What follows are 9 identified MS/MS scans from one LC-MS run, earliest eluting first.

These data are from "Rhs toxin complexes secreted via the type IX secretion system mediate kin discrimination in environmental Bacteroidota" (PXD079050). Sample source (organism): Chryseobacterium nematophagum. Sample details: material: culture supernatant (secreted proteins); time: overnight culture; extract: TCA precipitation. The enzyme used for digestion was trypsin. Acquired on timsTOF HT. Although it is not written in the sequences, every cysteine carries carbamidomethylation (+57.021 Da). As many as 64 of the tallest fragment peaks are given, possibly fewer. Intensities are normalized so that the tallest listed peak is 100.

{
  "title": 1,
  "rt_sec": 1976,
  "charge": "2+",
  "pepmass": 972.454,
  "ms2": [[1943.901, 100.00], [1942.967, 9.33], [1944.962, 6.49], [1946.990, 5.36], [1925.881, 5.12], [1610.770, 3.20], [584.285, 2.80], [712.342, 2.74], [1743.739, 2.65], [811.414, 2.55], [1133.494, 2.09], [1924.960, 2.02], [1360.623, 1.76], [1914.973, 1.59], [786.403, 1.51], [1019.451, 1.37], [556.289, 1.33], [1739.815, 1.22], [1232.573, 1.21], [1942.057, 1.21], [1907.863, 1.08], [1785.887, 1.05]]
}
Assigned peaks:
1019.451,y9
1133.494,y10 +N
1232.573,y11 +V
1360.623,y12 +Q
1610.770,y14 +HL
1739.815,y15 +E
584.285,b5
712.342,b6 +Q
811.414,b7 +V
556.289,a5
1943.901,parent
Leading candidate: GFEHLQVNFGCTGGQHR
Chance of being right: 90%

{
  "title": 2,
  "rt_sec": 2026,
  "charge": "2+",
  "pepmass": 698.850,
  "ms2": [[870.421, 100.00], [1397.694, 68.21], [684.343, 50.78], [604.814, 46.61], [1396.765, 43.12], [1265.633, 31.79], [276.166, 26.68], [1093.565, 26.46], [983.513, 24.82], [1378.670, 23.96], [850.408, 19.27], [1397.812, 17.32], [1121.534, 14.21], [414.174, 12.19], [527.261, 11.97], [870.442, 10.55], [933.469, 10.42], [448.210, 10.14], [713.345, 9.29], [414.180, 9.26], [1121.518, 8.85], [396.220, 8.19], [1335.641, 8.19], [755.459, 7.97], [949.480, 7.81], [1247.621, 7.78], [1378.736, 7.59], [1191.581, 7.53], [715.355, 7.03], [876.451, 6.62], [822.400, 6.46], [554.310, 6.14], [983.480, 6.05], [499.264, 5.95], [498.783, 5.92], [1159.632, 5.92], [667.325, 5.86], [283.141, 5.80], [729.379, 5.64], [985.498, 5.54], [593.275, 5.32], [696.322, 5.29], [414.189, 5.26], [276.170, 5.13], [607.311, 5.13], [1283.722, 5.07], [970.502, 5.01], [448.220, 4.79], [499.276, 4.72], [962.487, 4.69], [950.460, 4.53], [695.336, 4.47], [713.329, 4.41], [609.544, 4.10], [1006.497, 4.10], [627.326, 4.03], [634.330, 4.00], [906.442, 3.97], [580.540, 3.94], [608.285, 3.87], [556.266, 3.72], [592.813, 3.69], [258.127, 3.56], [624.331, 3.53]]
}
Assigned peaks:
276.166,y2 +TR
448.220,y4 +GD
684.343,y6 +HV
870.421,y7 +W
983.513,y8 +I
604.814,y10++ +PQ
1265.633,y11 +G
414.180,b4
527.261,b5 +I
713.345,b6 +W
850.408,b7 +H
949.480,b8 +V
1006.497,b9 +G
1121.518,b10 +D
667.325,y6-NH3
1093.565,y9-H2O
1191.581,y10-NH3
1247.621,y11-H2O
695.336,b6-H2O
696.322,b6-NH3
258.127,a3
283.141,internal GPQ
Leading candidate: MGPQIWHVGDTR
Chance of being right: 99%

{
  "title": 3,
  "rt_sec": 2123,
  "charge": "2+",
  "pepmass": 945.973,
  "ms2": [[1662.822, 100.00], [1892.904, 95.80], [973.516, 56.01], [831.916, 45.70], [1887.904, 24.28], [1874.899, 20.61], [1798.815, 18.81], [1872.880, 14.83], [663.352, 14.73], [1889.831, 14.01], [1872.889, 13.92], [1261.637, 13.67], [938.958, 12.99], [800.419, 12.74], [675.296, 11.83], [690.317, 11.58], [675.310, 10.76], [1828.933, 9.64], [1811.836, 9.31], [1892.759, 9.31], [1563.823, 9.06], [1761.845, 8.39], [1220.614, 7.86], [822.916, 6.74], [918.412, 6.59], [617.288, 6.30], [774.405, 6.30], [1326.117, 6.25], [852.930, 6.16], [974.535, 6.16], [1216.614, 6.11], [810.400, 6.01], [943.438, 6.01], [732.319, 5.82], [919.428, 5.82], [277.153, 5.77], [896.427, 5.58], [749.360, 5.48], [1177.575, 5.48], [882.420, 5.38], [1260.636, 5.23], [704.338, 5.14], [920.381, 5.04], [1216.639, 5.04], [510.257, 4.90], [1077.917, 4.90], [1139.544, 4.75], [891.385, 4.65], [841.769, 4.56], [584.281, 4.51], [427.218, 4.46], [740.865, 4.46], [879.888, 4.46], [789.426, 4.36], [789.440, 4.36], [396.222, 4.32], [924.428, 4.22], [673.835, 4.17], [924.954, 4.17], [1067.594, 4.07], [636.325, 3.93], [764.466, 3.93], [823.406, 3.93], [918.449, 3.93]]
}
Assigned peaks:
663.352,y6
973.516,y9 +PNV
1216.639,y12 +GSV
1662.822,y16
831.916,y16++
427.218,b4
675.296,b6 +TM(ox)
732.319,b7 +G
918.412,b9 +SV
673.835,y13-NH3++
822.916,y16-H2O++
823.406,y16-NH3++
510.257,b5-H2O
Leading candidate: LDPTTM(ox)GSVPNVGLM(ox)AQK
Chance of being right: 90%

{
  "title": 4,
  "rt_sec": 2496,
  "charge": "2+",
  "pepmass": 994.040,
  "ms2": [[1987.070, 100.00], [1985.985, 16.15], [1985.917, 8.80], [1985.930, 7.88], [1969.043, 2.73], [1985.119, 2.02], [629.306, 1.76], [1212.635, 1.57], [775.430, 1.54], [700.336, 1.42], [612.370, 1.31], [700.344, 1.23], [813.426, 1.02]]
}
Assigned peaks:
629.306,y4
700.344,y5 +A
813.426,y6 +L
1212.635,y10
612.370,b5
775.430,b6 +Y
1987.070,parent
Leading candidate: IKEIQYTNLALAQYYR
Chance of being right: 90%
Taxon: Chryseobacterium nematophagum

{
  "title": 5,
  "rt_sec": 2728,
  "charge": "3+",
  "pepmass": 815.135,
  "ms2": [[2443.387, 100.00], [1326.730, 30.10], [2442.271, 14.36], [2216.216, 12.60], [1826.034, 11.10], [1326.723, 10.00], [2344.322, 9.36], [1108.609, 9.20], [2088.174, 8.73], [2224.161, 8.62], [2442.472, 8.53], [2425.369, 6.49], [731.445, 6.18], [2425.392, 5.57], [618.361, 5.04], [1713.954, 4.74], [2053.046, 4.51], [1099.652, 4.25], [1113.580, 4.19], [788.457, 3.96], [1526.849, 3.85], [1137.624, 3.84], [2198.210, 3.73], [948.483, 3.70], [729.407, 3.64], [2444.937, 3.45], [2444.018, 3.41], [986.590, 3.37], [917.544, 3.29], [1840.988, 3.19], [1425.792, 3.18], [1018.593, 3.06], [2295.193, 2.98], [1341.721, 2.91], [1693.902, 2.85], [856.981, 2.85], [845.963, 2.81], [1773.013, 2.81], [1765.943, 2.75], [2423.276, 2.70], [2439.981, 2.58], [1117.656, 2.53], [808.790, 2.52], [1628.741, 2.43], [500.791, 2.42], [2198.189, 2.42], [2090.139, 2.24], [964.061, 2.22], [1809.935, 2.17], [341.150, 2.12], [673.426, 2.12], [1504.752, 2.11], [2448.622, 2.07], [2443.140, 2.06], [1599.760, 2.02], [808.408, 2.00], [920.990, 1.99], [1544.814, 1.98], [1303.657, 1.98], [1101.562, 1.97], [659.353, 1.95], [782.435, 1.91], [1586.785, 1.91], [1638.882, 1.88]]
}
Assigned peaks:
673.426,y6
788.457,y7 +D
986.590,y9 +VV
1326.723,y12 +PNE
1425.792,y13 +V
1526.849,y14 +T
856.981,y16++ +SV
1826.034,y17 +L
2088.174,y19 +YV
2216.216,y20 +Q
1108.609,y20++
2344.322,y21 +K
618.361,b5
731.445,b6 +L
917.544,b8 +SV
1018.593,b9 +T
1117.656,b10 +V
729.407,b13++ +PNE
2198.210,y20-H2O
500.791,b9-H2O++
1099.652,b10-H2O
2443.387,parent
Leading candidate: VKQYVLSVTVPNEVVDKVVAEK
Chance of being right: 99%
Taxon: Chryseobacterium nematophagum

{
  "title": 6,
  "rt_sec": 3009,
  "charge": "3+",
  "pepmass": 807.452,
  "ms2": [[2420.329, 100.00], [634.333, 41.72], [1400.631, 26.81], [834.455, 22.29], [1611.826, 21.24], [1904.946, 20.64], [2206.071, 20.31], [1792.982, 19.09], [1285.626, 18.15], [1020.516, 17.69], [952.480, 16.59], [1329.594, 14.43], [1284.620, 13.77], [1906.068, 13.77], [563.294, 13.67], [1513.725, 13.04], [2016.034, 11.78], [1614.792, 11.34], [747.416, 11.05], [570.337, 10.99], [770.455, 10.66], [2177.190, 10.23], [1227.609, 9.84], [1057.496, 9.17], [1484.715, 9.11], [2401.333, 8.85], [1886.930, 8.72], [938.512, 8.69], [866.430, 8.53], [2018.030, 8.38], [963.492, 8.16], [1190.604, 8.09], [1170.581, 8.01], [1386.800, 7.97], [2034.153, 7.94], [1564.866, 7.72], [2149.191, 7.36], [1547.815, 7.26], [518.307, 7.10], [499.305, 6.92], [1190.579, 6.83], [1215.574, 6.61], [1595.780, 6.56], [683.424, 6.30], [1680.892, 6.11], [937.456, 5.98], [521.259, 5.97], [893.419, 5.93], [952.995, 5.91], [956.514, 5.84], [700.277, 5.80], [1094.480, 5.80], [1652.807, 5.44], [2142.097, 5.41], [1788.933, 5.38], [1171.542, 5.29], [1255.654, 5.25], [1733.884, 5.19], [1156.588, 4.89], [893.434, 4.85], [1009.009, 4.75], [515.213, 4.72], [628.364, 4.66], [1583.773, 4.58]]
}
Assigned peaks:
1564.866,y15
1792.982,y17 +LD
1906.068,y18 +I
2034.153,y19 +K
2149.191,y20 +D
628.364,b6
1156.588,b12
1255.654,b13 +V
2177.190,b21
2420.329,parent
Leading candidate: ATVDKILDDGGAVILMTHLGRPK
Chance of being right: 90%
Taxon: Chryseobacterium nematophagum
Probable second peptide in the scan: IVTAEEHNYLGGLGESIAGM(ox)LAR (3+), giving y6 634.333, y7 747.416, y8 834.455, y9 963.492, y10 1020.516, b9 1057.496, b10 1170.581, b11 1227.609, b12 1284.620, b15 1583.773

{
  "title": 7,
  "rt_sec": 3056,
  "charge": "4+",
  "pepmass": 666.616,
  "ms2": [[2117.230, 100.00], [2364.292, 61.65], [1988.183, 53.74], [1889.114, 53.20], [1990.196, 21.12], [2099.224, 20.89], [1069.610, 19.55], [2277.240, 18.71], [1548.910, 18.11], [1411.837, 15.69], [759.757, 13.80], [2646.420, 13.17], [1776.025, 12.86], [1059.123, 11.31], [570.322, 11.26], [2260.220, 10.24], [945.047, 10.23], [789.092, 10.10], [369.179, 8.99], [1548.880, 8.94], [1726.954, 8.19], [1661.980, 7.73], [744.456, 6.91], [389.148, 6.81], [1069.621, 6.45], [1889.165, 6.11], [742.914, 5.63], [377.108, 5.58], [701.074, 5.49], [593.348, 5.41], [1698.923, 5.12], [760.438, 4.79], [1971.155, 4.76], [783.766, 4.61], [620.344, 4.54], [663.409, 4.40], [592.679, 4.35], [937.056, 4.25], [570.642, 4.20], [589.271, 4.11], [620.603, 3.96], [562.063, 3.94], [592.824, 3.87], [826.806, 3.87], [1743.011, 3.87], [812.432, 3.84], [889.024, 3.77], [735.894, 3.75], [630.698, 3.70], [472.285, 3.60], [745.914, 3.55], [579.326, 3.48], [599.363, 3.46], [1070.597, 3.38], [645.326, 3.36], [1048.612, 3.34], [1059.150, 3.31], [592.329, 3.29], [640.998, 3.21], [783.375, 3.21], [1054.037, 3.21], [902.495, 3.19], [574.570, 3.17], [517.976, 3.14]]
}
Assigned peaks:
744.456,y6
1069.610,y9 +PLD
599.363,y10++ +K
1411.837,y12 +TI
1548.910,y13 +H
1661.980,y14 +I
1776.025,y15 +N
592.679,y15+++
1889.114,y16 +I
945.047,y16++
1988.183,y17 +V
663.409,y17+++
2117.230,y18 +E
1059.123,y18++
2277.240,y19 +C
759.757,y19+++
2364.292,y20 +S
1971.155,y17-NH3
2099.224,y18-H2O
2260.220,y19-NH3
369.179,b4-H2O
389.148,internal CEV
Leading candidate: EGISCEVINIHTIKPLDEEIILK
Chance of being right: 99%

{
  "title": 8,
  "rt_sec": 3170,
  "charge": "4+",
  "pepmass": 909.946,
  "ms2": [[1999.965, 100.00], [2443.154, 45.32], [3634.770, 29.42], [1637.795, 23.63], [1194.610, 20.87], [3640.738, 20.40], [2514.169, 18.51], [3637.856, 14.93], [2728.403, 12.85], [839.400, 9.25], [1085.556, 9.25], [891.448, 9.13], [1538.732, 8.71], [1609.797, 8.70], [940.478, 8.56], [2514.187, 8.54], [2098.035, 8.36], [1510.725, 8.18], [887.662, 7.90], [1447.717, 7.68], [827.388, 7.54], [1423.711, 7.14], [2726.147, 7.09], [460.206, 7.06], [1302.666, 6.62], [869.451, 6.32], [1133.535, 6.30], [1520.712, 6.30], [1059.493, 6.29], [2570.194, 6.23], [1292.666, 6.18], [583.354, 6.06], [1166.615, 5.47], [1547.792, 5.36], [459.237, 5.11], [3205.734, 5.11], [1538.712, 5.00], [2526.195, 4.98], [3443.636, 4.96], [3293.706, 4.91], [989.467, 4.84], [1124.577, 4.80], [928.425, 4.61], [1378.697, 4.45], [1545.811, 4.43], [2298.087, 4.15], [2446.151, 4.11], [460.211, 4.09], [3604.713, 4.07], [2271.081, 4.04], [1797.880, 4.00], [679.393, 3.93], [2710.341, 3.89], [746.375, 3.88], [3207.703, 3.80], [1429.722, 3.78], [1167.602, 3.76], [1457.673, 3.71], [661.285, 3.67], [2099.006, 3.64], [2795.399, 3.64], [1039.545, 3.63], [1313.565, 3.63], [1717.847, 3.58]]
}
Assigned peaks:
827.388,y7
940.478,y8 +I
1039.545,y9 +V
1167.602,y11 +GA
1999.965,y19
2443.154,y23
2514.187,y24 +A
1194.610,b10
1378.697,b12 +PS
1538.732,b13 +C
1637.795,b14 +V
2298.087,b20
1520.712,b13-H2O
1166.615,a10
1510.725,a13
1609.797,a14
661.285,internal PATDFE
Leading candidate: KVPFHFYFGAPSCVPATDFETAGAVIDAHDIEK
Chance of being right: 90%
Taxon: Chryseobacterium nematophagum

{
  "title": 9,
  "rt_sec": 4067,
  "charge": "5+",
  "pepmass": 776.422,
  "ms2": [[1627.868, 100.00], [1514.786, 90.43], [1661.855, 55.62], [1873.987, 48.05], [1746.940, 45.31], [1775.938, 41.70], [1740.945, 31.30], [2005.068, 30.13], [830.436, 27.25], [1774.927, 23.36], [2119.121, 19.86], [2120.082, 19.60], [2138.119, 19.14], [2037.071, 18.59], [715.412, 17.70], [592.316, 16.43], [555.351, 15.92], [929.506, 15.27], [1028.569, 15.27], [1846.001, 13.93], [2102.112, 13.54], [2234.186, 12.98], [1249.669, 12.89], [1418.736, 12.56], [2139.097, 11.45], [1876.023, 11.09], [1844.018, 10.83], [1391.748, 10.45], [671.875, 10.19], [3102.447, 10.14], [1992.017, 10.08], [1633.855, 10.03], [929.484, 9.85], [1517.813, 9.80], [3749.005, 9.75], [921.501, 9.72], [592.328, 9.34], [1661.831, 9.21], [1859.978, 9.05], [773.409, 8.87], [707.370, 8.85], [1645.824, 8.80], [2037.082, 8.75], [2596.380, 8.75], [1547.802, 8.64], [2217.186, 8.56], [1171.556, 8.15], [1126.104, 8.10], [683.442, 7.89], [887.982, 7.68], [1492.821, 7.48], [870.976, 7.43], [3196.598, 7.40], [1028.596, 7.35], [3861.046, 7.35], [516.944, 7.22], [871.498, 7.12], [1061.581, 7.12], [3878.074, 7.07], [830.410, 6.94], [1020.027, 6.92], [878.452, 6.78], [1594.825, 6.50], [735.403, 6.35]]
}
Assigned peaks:
715.412,y6
830.436,y7 +D
929.506,y8 +V
1028.569,y9 +V
671.875,y12++ +DAK
1514.786,y14 +GD
1627.868,y15 +I
1740.945,y16 +I
870.976,y16++
921.501,y17++ +T
2005.068,y18 +Y
2217.186,y20 +LV
2596.380,y23 +HQN
555.351,b5
683.442,b6 +K
1547.802,b14
1661.831,b15 +N
1774.927,b16 +L
887.982,b16++
592.316,b16+++
1873.987,b17 +V
2037.071,b18 +Y
2138.119,b19 +T
1126.104,b20++ +I
2120.082,b19-H2O
2234.186,b20-NH3
1633.855,a15
1746.940,a16
1846.001,a17
3878.074,parent
1775.938,b16 isotope
Leading candidate: KAIELKPDMANAHQNLVYTIIGDDAKVVDEINALR
Chance of being right: 90%